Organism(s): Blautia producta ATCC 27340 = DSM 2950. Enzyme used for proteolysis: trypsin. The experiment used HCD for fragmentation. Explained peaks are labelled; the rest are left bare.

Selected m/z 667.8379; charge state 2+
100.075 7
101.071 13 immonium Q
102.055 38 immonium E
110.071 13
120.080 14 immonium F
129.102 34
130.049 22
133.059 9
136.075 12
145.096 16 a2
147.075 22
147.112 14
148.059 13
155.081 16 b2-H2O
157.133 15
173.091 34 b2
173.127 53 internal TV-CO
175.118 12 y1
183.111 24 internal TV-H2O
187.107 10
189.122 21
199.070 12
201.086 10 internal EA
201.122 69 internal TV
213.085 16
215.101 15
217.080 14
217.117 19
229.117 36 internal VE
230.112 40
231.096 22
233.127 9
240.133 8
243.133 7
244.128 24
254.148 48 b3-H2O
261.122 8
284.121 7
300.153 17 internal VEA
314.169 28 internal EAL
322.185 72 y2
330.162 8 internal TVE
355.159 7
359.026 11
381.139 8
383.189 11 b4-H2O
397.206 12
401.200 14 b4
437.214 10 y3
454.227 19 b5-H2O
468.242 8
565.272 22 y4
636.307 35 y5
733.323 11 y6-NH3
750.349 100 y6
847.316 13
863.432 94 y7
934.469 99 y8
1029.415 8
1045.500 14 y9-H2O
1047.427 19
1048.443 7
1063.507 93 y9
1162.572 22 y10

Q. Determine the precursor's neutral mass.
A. 1333.661 Da = 2 × (m/z − 1.00728).

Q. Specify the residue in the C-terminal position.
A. Arginine (R).

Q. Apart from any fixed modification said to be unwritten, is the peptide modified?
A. No, none.

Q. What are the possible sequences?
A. ATVEALNAQDFR - 0.99

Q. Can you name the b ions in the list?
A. b2 and b4.

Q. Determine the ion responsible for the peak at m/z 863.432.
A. m/z 863.432 is assigned as y7, that is, the last 7 residues (LNAQDFR), charge 1+.

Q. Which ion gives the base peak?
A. m/z 750.349 is y6: the last 6 residues (NAQDFR), charge 1+.

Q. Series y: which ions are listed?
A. y1, y2, y3, y4, y5, y6, y7, y8, y9 and y10.